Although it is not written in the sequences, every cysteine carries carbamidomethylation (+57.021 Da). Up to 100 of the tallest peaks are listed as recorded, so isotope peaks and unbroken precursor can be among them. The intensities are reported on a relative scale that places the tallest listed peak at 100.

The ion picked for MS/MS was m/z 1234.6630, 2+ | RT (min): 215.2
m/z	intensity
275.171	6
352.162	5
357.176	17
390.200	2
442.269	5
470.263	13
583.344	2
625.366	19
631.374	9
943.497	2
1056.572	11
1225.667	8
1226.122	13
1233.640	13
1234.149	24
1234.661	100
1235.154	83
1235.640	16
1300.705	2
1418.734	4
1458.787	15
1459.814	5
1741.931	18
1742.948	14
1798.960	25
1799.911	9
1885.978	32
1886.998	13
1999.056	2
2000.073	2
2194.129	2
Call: GLDALLSGPSVSALEEQAVKIDQK
Match confidence: 0.90
Other candidates: none in contention
Elemental formula: C107H182N28O38; Theoretical neutral mass: 2467.3170 Da; Precursor error: -2.2 ppm; Explained intensity: 75%; Backbone bonds with an ion: 10 of 23; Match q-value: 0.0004; Protein's organism: Pseudomonas putida; Precursor neutral mass: 2467.311 Da; Order not shown by the fragments: G1-A4, P9-V11, S12-A13, L14-V19, K20-I21, Q23-K24
Explained peaks:
- 275.17: y2+
- 390.20: y3+
- 631.37: y5+
- 1300.71: y11+
- 1458.79: y13+
- 1741.93: y16+
- 1798.96: y17+
- 1885.98: y18+
- 943.50: y18++
- 1999.06: y19+
- 1056.57: y20++
- 357.18: b4+
- 470.26: b5+
- 583.34: b6+
- 2194.13: b22+
- 1225.67: parent-H2O++
- 1234.66: parent++
- 1235.15: parent++ isotope
- 1742.95: y16+ isotope
- 2000.07: y19+ isotope

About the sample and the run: Species of origin: Pseudomonas putida KT2440. Experimental condition: strain: PaW85 (KT2440 isogenic); material: whole cells; genotype: wild type; medium: M9 glucose + casamino acids; time: mid-log phase. Enzyme: trypsin. Mass spectrometer used: LTQ Orbitrap XL.